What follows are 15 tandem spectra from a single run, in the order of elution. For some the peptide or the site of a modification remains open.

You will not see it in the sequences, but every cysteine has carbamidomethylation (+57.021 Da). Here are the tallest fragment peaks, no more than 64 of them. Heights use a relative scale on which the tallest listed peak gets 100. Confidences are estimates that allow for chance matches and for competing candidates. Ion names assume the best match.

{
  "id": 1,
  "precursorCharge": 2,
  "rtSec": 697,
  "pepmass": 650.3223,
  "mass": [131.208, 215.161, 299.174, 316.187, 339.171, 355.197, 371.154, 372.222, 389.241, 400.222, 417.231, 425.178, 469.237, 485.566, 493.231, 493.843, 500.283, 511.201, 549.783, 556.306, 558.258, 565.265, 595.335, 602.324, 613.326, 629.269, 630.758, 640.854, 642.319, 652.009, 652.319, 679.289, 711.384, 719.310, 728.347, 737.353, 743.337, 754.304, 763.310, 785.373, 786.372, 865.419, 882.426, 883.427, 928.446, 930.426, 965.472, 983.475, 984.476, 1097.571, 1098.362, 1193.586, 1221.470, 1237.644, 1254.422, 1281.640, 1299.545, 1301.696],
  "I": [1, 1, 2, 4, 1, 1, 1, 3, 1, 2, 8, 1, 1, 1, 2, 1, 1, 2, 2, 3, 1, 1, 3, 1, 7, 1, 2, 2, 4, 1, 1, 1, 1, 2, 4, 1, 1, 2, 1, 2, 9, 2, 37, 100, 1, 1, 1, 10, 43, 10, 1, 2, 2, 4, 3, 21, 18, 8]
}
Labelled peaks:
ion	m/z
y(3)	372.22
y(5)	556.31
y(6)	613.33
y(7)	728.35
y(8)	785.37
y(9)	882.43
y(10)	983.48
b(3)	316.19
b(4)	417.23
y(3)-NH3	355.20
int TPGD	371.15
y(8) M+1	786.37
y(9) M+1	883.43
y(10) M+1	984.48
Top candidate: TTITPGDGPSPQK at M+1
Certainty: 99%
Elemental formula: C55H91N15O21
Protein: peptidylprolyl isomerase (PDIGIT_LOCUS5392, A0A9W4UAI2)
Residues whose order the peaks leave open: T1-I3, P9-S10, P11-K13

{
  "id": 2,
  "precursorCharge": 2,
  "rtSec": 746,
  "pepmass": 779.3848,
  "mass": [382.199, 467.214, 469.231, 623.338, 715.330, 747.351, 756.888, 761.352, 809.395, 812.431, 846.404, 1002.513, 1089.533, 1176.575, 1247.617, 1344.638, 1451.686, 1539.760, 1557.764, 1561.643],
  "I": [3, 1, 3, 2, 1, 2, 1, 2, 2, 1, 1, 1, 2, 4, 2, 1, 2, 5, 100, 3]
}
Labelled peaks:
ion	m/z
y(7)	747.35
y(8)	846.40
y(10)	1002.51
y(11)	1089.53
y(12)	1176.58
y(13)	1247.62
Top candidate: PAAAASSGVVESESAPK
Certainty: 90%
Elemental formula: C65H108N18O26
Protein: UspA domain-containing protein (PDIGIT_LOCUS13176, A0A9W4XQ02)
Residues whose order the peaks leave open: P1-A4, G8-V9, E11-K17

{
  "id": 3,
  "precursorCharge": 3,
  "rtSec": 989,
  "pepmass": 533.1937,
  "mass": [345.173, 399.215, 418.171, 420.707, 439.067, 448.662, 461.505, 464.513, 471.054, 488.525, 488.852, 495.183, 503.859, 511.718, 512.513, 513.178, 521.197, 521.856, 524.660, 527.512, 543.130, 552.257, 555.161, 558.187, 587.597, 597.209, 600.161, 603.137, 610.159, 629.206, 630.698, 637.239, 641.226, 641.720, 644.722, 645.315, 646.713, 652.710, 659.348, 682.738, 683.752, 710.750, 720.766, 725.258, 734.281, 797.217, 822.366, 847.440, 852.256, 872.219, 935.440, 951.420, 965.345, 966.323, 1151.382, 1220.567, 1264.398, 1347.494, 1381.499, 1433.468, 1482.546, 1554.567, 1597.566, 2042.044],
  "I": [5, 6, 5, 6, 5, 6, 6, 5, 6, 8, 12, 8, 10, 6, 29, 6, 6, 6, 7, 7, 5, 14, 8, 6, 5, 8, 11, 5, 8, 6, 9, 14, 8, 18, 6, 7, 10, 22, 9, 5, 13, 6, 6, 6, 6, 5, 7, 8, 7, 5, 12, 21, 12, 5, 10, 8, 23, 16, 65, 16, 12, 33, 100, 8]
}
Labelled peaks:
ion	m/z
y(4)	552.26
y(6) 2+	420.71
y(8)	1151.38
y(9) 2+	641.72
y(10)	1381.50
y(11)	1482.55
b(10) 2+	652.71
y(6)-H2O	822.37
y(7)-H2O	951.42
y(9)-H2O	1264.40
y(10)-NH3 2+	682.74
b(11)-H2O	1433.47
precursor-NH3 3+	527.51
precursor	1597.57
Top candidate: DTVMEECKEEFK with an iron(III) ion in place of three protons (+52.911 Da); the site is not settled
Certainty: 90%
Protein: Uncharacterized protein (PDIGIT_LOCUS7175, A0A9W4UFV2)

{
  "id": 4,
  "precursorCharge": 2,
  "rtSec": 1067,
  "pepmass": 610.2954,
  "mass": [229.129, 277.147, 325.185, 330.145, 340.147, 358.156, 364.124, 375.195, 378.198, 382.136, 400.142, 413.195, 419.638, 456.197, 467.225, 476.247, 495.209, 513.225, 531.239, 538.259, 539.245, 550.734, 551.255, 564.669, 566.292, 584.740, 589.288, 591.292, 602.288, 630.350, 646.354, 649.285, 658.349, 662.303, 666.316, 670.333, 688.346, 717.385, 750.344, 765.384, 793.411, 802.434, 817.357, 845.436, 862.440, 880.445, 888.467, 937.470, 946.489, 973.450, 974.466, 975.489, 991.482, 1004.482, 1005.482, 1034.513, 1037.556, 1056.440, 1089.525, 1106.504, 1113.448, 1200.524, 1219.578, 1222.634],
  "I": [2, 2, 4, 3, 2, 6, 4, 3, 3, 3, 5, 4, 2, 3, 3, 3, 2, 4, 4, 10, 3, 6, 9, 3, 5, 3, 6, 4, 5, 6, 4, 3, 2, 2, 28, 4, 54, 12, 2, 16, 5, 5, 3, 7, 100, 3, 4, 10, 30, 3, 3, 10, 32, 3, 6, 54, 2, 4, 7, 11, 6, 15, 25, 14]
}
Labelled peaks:
ion	m/z
y(3)	375.20
y(4)	538.26
y(5)	666.32
y(6)	765.38
y(7)	862.44
y(8)	991.48
y(9)	1106.50
b(3)	358.16
y(5)-NH3	649.29
b(3)-H2O	340.15
int PVQ	325.19
Top candidate: IDEPVQYAER
Certainty: 99%
Elemental formula: C53H82N14O19
Protein: Histidine kinase/HSP90-like ATPase domain-containing protein (PDIGIT_LOCUS8746, A0A9W4XS87)
Residues whose order the peaks leave open: A8-R10

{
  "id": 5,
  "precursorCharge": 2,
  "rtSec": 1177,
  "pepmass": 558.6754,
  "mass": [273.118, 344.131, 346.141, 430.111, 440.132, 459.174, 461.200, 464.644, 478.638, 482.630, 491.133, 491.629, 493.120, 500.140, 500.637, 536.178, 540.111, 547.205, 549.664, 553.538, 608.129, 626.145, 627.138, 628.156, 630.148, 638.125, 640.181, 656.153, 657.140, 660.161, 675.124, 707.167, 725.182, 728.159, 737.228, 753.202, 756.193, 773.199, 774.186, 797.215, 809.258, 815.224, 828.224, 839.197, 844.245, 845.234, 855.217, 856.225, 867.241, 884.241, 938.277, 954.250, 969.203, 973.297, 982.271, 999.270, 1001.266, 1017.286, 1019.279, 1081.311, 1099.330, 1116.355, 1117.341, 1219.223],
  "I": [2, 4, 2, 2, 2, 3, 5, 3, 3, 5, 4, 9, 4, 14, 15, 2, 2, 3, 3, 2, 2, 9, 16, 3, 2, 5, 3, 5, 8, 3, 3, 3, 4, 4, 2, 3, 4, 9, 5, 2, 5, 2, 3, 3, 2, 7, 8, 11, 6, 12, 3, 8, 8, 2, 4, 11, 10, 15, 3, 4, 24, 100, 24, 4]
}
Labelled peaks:
ion	m/z
y(4)	461.20
y(7)	773.20
y(8)	844.25
b(3)	273.12
b(7)	656.15
b(8)	753.20
b(9)	884.24
b(10)	999.27
y(3)-H2O	346.14
a(7)	628.16
precursor-H2O 2+	549.66
precursor	1116.36
Top candidate: SGQADGSPMDV and an iron(III) ion in place of three protons (+52.911 Da), position not fixed by the fragments
Certainty: 40%
Other candidates: anything else 60%

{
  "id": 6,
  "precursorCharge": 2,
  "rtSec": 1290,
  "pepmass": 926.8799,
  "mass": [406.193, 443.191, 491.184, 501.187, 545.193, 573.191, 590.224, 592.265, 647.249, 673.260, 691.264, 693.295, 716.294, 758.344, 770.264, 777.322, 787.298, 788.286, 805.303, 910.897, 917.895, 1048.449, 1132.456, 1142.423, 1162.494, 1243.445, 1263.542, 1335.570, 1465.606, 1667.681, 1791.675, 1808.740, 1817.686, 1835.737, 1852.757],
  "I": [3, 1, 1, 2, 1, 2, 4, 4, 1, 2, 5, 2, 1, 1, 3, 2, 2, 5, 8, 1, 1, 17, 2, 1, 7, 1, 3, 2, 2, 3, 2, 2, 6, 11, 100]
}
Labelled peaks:
ion	m/z
y(4)	406.19
y(5)	592.27
y(9)	1048.45
y(10)	1162.49
y(11)	1263.54
y(13)	1465.61
b(6)	590.22
b(7)	691.26
b(8)	805.30
b(6)-NH3	573.19
b(7)-H2O	673.26
b(8)-H2O	787.30
b(8)-NH3	788.29
b(11)-H2O	1142.42
precursor-H2O 2+	917.90
precursor	1852.76
Top candidate: ADNSMATNPEETWSDGK
Certainty: 90%
Elemental formula: C75H113N21O32S
Protein: D-xylose 1-dehydrogenase (NADP(+), D-xylono-1,5-lactone-forming) (PDIGIT_LOCUS15147, A0A9W4XX53)
Residues whose order the peaks leave open: A1-S4, M5-A6, P9-T12, S14-K17

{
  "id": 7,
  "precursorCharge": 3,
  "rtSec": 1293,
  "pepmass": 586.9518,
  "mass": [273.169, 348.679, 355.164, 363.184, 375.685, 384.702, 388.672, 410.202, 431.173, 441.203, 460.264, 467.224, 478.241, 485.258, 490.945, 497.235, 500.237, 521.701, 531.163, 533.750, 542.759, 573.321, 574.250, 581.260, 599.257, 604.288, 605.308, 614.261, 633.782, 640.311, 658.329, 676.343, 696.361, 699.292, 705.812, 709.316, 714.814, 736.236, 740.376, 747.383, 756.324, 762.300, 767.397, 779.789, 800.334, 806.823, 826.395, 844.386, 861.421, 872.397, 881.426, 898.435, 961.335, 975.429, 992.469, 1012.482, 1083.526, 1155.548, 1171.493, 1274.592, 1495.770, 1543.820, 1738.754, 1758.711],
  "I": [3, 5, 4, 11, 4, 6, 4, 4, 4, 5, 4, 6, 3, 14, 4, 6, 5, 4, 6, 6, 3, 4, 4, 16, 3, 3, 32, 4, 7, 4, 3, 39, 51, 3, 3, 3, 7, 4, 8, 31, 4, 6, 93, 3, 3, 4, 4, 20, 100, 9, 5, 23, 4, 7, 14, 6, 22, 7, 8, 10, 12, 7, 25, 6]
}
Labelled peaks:
ion	m/z
y(3)	363.18
y(5)	605.31
y(6)	676.34
y(7)	747.38
y(8)	861.42
y(9)	992.47
y(12)	1274.59
b(6)	696.36
b(6) 2+	348.68
b(7)	767.40
b(8)	898.44
b(9)	1012.48
b(10)	1083.53
y(6)-H2O	658.33
y(8)-NH3	844.39
y(9)-NH3	975.43
b(7)-NH3 2+	375.69
b(8)-NH3 2+	441.20
b(10)-NH3 2+	533.75
b(12)-NH3 2+	633.78
int PNAMNA	599.26
Top candidate: KQDLPNAMNAAEITDK
Certainty: 99%
Elemental formula: C73H123N21O27S
Protein: ADP-ribosylation factor (PDIGIT_LOCUS1157, A0A9W4U342)
Residues whose order the peaks leave open: K1-L4, P5-N6, E12-I13, T14-K16

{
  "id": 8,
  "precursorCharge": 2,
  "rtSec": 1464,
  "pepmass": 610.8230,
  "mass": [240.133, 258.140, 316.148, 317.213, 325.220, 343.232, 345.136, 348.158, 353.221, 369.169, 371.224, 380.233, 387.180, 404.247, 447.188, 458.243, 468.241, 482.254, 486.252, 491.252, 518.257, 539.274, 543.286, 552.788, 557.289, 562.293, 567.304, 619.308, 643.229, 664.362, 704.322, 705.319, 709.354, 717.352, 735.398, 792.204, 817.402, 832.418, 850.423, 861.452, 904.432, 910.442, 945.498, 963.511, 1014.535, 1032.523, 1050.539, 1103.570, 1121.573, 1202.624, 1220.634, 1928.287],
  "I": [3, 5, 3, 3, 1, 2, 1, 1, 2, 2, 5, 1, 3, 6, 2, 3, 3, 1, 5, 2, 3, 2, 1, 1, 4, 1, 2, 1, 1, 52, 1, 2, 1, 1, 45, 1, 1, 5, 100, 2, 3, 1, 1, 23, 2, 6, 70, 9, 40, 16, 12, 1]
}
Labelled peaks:
ion	m/z
y(3)	317.21
y(4)	404.25
y(5)	567.30
y(6)	664.36
y(7)	735.40
y(8)	850.42
y(9)	963.51
y(9) 2+	482.25
y(10)	1050.54
y(11)	1121.57
b(3)	258.14
b(4)	371.22
b(5)	486.25
b(6)	557.29
b(8)	817.40
b(9)	904.43
y(8)-H2O	832.42
y(9)-H2O	945.50
y(10)-H2O	1032.52
y(11)-H2O	1103.57
b(3)-H2O	240.13
b(5)-H2O	468.24
b(6)-H2O	539.27
a(4)	343.23
precursor	1220.63
int SLD	316.15
int PYSGL	518.26
Top candidate: VASLDAPYSGLK
Certainty: 99%
Elemental formula: C55H89N13O18
Protein: Dipeptidyl-peptidase V (PDIGIT_LOCUS14512, A0A9W4XWS1)
Residues whose order the peaks leave open: G10-K12

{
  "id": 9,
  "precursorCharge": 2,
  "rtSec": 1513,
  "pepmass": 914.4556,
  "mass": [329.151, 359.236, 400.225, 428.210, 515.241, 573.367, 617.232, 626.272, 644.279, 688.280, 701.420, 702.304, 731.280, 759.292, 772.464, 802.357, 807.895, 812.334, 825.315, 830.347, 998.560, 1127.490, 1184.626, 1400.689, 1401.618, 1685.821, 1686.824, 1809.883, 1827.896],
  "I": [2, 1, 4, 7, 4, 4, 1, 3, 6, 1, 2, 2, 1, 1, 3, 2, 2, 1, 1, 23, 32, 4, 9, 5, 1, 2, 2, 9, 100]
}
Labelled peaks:
ion	m/z
y(3)	359.24
y(5)	573.37
y(6)	701.42
y(7)	772.46
y(9)	998.56
y(11)	1184.63
y(13)	1400.69
y(15) 2+	807.90
y(16)	1685.82
b(5)	428.21
b(6)	515.24
b(7)	644.28
b(9)	830.35
b(12)	1127.49
b(7)-H2O	626.27
b(9)-H2O	812.33
precursor	1827.90
y(16) M+1	1686.82
Top candidate: AAADVSEGEPEAQTLAIR
Certainty: 99%
Elemental formula: C76H126N22O30
Protein: RanBD1 domain-containing protein (PDIGIT_LOCUS5797, A0A9W4XTZ3)
Residues whose order the peaks leave open: D4-V5, G8-E9, P10-E11, T14-L15, A16-R18

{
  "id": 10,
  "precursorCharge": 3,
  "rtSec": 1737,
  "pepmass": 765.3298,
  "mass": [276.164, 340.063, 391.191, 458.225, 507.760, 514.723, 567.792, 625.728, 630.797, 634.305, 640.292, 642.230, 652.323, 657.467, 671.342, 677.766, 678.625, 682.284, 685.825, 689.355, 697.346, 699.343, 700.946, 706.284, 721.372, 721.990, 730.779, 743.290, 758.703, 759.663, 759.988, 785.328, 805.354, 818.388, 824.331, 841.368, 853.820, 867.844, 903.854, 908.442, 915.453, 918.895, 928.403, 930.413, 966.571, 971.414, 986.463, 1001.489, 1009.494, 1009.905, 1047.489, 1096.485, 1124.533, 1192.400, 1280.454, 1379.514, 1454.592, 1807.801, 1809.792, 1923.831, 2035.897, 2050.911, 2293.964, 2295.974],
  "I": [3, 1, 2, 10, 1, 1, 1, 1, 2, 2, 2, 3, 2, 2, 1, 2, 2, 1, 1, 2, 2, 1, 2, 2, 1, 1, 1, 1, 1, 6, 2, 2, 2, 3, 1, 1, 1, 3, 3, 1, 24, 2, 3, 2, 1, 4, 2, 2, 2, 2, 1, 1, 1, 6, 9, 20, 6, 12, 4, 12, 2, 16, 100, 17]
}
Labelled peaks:
ion	m/z
y(2)	276.16
y(3)	391.19
y(6)	689.36
y(7)	818.39
y(8)	915.45
y(8) 2+	458.23
y(9) 2+	507.76
y(17)	1807.80
y(19)	2050.91
b(8)	841.37
b(9)	928.40
b(12)	1280.45
b(13)	1379.51
y(6)-H2O	671.34
b(8)-NH3	824.33
b(11)-NH3	1192.40
precursor-NH3 3+	759.66
precursor	2293.96
int PEQAVD	640.29
Top candidate: DQQDPSAVSVEAVPEQAVDTR plus an iron(III) ion in place of three protons (+52.911 Da), site not determined
Certainty: 90%
Protein: Mucin-7 (PDIGIT_LOCUS8812, A0A9W4UIQ4)

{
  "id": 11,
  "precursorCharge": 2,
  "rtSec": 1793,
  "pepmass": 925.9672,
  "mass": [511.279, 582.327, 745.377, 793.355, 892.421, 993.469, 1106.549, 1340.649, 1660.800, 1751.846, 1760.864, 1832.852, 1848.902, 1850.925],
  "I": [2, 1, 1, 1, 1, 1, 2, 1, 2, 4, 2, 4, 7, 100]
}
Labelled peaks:
ion	m/z
y(7)	793.36
y(8)	892.42
y(9)	993.47
y(10)	1106.55
y(12)	1340.65
y(17)	1751.85
b(6)	511.28
b(7)	582.33
b(8)	745.38
precursor	1850.93
Top candidate: VPASGVAYLTVEDSDVTK
Certainty: 90%
Elemental formula: C81H131N19O30
Protein: Amine oxidase (PDIGIT_LOCUS12473, A0A9W4XP99)
Residues whose order the peaks leave open: P2-V6, E12-K18

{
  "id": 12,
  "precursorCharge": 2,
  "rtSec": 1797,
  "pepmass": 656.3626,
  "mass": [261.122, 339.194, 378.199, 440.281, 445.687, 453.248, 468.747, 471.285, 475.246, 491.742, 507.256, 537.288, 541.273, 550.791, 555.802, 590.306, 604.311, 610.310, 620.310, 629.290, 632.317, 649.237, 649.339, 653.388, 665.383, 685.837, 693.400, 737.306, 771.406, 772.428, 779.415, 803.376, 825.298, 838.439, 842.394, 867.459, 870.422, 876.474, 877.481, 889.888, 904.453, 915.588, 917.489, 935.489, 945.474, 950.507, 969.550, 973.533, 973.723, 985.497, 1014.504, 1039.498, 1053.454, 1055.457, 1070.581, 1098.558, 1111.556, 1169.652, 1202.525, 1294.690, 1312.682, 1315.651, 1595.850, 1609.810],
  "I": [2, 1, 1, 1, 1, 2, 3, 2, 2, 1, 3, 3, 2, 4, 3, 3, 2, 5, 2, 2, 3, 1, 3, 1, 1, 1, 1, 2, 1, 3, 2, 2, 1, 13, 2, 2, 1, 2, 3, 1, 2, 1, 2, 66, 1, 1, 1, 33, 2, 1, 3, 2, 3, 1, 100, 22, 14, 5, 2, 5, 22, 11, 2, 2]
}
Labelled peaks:
ion	m/z
y(7)	779.42
y(8)	876.47
y(9)	973.53
y(10)	1070.58
y(11)	1169.65
b(4)	339.19
Top candidate: AAVPPPFLVSEGK
Certainty: 65%
Other candidates: anything else 35%

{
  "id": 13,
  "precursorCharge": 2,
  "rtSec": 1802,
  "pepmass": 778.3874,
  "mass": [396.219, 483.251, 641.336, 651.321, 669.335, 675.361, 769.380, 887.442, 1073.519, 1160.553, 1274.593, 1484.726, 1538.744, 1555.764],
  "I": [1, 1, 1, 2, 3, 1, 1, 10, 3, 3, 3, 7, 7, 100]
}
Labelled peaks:
ion	m/z
y(6)	675.36
y(8)	887.44
y(9)	1073.52
y(10)	1160.55
y(11)	1274.59
y(13)	1484.73
b(4)	396.22
b(5)	483.25
b(6)	669.34
b(6)-H2O	651.32
a(6)	641.34
precursor-H2O 2+	769.38
precursor	1555.76
Top candidate: APLNSWPDNVSLDK
Certainty: 90%
Elemental formula: C69H106N18O23
Protein: Catalase-peroxidase (katG, A0A9W4U6S2)
Residues whose order the peaks leave open: P2-L3, P7-D8, N9-K14

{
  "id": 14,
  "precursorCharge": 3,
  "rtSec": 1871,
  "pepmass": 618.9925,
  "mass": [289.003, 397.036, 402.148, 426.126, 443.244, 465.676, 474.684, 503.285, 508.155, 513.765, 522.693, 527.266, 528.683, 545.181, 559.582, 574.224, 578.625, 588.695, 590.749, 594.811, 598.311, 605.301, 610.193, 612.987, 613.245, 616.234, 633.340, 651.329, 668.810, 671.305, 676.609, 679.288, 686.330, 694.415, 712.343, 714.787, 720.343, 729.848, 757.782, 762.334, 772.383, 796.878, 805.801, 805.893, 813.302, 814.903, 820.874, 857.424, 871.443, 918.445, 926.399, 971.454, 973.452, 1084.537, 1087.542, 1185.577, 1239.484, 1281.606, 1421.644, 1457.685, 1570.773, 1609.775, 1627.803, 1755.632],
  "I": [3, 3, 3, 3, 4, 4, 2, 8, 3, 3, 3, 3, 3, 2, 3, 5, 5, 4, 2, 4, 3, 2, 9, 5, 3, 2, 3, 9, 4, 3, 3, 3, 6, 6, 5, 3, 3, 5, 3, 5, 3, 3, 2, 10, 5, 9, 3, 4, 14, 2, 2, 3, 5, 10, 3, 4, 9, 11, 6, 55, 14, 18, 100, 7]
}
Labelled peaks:
ion	m/z
y(8)	971.45
y(9)	1084.54
y(10)	1185.58
y(12) 2+	686.33
y(13) 2+	729.85
y(15) 2+	814.90
y(16) 2+	871.44
y(15)-H2O 2+	805.89
precursor-H2O 3+	612.99
Top candidate: LIGLSAN[Deamidated]TIDSHEGWIK
Certainty: 40%
Other candidates: anything else 60%

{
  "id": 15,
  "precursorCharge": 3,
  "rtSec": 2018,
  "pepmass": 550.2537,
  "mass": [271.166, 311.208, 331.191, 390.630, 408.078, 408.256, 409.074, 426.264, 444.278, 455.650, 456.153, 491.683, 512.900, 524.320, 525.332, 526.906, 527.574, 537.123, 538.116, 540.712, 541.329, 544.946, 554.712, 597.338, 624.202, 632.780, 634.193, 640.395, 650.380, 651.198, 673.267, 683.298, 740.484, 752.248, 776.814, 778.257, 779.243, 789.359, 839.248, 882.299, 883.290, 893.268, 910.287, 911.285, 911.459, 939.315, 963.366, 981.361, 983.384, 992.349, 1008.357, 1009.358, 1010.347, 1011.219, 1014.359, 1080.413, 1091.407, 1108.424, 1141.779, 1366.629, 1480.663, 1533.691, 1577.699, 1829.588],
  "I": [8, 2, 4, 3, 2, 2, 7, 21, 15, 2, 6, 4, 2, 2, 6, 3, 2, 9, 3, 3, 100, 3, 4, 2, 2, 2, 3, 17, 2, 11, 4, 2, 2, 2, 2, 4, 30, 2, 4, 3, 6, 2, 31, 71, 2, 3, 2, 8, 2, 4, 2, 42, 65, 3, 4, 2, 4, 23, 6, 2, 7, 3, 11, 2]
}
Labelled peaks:
ion	m/z
y(3)	331.19
y(4)	444.28
y(5)	541.33
y(5) 2+	271.17
y(6)	640.40
y(13)	1480.66
y(14)	1577.70
y(14) 2+	789.36
b(4)	408.08
b(5)	537.12
b(7)	779.24
b(8)	910.29
b(9)	1009.36
b(10)	1108.42
b(14)	1533.69
y(4)-H2O	426.26
a(9)	981.36
Top candidate: APGEELEMVVPISKP + an iron(III) ion in place of three protons (+52.911 Da) (site open)
Certainty: 90%
Protein: Glutamine synthetase (PDIGIT_LOCUS3313, A0A9W4XJ08)

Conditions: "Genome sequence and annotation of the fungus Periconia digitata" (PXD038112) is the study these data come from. Species: Periconia digitata. Proteomic data were generated to support genome annotation of the fungus Periconia digitata, grown in several liquid media. Mycelium proteins were extracted sequentially with different buffers and analysed by LC-MS/MS. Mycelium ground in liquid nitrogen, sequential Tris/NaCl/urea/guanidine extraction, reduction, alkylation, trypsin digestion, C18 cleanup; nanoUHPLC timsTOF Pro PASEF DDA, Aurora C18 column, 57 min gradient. Recorded for this sample: strain: Y3 (CNCM I-4278); material: mycelium. Proteolysis was carried out with trypsin. Acquisition was done on timsTOF Pro.